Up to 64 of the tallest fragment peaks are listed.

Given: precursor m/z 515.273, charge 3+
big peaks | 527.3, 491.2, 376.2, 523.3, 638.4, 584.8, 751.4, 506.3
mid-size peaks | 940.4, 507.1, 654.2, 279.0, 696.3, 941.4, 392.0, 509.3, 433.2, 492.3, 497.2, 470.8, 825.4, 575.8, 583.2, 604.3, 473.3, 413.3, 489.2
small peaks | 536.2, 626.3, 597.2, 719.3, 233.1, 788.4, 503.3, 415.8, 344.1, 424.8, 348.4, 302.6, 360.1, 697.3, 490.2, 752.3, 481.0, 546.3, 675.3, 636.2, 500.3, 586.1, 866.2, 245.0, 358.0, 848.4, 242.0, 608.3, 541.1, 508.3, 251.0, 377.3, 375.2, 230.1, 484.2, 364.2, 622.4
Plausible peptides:
1) HSNLMLEDLDK[TMT6plex] | fairly confident
Molecular formula: C63[13C]4H111N16[15N]O22S
Monoisotopic mass: 1542.7915 Da
Intensity explained: 53%
Cleavages seen: 6 of 10
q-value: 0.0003
From protein: Protein 4.1 (EPB41, P11171)
Species: Homo sapiens
Matched peaks: 302.6 y3^2+ | 360.1 y4^2+ | 376.2 y1 | 377.3 y1 iso1 | 413.3 b7^2+ | 424.8 y5^2+ | 470.8 b8^2+ | 473.3 y2-18 | 491.2 y2 | 492.3 y2 iso1 | 509.3 p-18^3+ | 527.3 b9^2+ | 575.8 b10-18^2+ | 583.2 b5 | 584.8 b10^2+ | 604.3 y3 | 696.3 b6 | 697.3 b6 iso1 | 719.3 y4 | 825.4 b7 | 848.4 y5 | 940.4 b8 | 941.4 b8 iso1

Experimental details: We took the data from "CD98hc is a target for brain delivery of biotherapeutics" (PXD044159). Sample from Homo sapiens. Proteins were cut into peptides with trypsin. Acquired on Orbitrap Fusion with CID. Fragment masses are of low resolution, good to about 0.5 m/z.